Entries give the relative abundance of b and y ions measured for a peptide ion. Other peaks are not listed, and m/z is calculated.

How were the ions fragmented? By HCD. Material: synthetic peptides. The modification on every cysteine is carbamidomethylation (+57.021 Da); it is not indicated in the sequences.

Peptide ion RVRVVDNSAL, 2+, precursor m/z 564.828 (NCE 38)
132.1019 13 y(1)+
203.1390 6 y(2)+
256.1768 3 b(2)+
305.7110 7 b(5)++
363.2245 100 b(6)++
420.2459 10 b(7)++
463.7620 17 b(8)++
499.2805 10 b(9)++
725.4417 3 b(6)+
972.5472 3 y(9)+

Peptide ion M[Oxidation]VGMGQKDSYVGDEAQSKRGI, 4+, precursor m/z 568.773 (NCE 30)
132.1019 14 y(1)+
189.1234 6 y(2)+
247.1111 13 b(2)+
380.2272 11 y(7)++
444.7485 13 y(8)++
502.2620 4 y(9)++
530.7727 42 y(10)++
551.6128 7 y(15)+++
580.3069 31 y(11)++
613.3062 15 y(17)+++
656.9863 10 y(18)+++
661.8386 8 y(12)++
675.9935 100 y(19)+++
688.4100 8 y(6)+
705.3546 10 y(13)++
709.0162 10 y(20)+++
759.4471 7 y(7)+
762.8681 17 y(14)++
826.9156 7 y(15)++
950.4070 5 b(9)+
1060.5382 6 y(10)+

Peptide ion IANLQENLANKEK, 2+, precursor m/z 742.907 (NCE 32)
147.1128 13 y(1)+
185.1284 35 b(2)+
276.1554 13 y(2)+
299.1714 100 b(3)+
404.2504 14 y(3)+
412.2554 19 b(4)+
518.2933 26 y(4)+
537.2829 9 y(9)++
540.3140 6 b(5)+
589.3304 33 y(5)+
593.8250 22 y(10)++
650.8464 53 y(11)++
669.3566 6 b(6)+
669.8542 2 b(12)++
686.3650 48 y(12)++
702.4145 16 y(6)+
783.3995 5 b(7)+
816.4574 38 y(7)+
896.4836 6 b(8)+
945.5000 69 y(8)+
1073.5586 61 y(9)+
1186.6426 25 y(10)+
1300.6855 20 y(11)+
1338.7012 4 b(12)+
1371.7227 6 y(12)+

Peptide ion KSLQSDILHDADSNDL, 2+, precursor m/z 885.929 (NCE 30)
132.1019 2 y(1)+
216.1343 9 b(2)+
247.1288 7 y(2)+
329.2183 7 b(3)+
361.1718 6 y(3)+
448.2038 6 y(4)+
457.2769 6 b(4)+
511.7851 4 b(9)++
544.3090 6 b(5)+
563.2308 3 y(5)+
569.2986 24 b(10)++
604.8171 16 b(11)++
634.2679 5 y(6)+
659.3359 25 b(6)+
662.3306 55 b(12)++
705.8466 14 b(13)++
749.2948 3 y(7)+
762.8681 24 b(14)++
772.4199 22 b(7)+
820.3815 81 b(15)++
885.5040 100 b(8)+
999.4378 16 y(9)+
1022.5629 23 b(9)+
1112.5219 6 y(10)+
1137.5898 15 b(10)+
1208.6270 7 b(11)+
1227.5488 4 y(11)+
1314.5808 10 y(12)+
1323.6539 7 b(12)+

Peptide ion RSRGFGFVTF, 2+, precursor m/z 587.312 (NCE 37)
166.0863 100 y(1)+
267.1339 50 y(2)+
331.1801 8 b(6)++
404.7143 25 b(7)++
454.2485 18 b(8)++
504.7723 22 b(9)++
570.2922 3 y(5)+
774.3821 6 y(7)+
808.4213 9 b(7)+
907.4897 5 b(8)+
930.4832 3 y(8)+
1017.5153 6 y(9)+

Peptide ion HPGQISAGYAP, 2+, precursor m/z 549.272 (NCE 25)
116.0706 100 y(1)+
187.1077 25 y(2)+
235.1190 3 b(2)+
374.6905 10 b(8)++
456.2221 10 b(9)++
491.7407 17 b(10)++
533.2831 4 b(5)+
748.3737 26 b(8)+
911.4370 40 b(9)+
982.4741 76 b(10)+

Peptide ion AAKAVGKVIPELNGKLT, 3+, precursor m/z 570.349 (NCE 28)
120.0655 23 y(1)+
143.0815 6 b(2)+
233.1496 22 y(2)+
271.1765 5 b(3)+
313.7029 3 b(7)++
342.2136 17 b(4)+
361.2445 3 y(3)+
363.2371 14 b(8)++
418.2660 5 y(4)+
419.7791 46 b(9)++
436.2478 100 y(8)++
441.2820 21 b(5)+
468.3055 2 b(10)++
492.7899 9 y(9)++
498.3035 4 b(6)+
532.3090 10 y(5)+
532.8268 7 b(11)++
589.3688 5 b(12)++
626.3984 14 b(7)+
634.8823 8 y(12)++
645.3930 11 y(6)+
646.3903 8 b(13)++
674.9010 8 b(14)++
684.4165 14 y(13)++
719.9351 32 y(14)++
725.4669 23 b(8)+
738.9485 14 b(15)++
774.4356 7 y(7)+
783.9825 5 y(15)++
795.4905 6 b(16)++
838.5509 38 b(9)+
871.4883 76 y(8)+
984.5724 5 y(9)+
1291.7732 2 b(13)+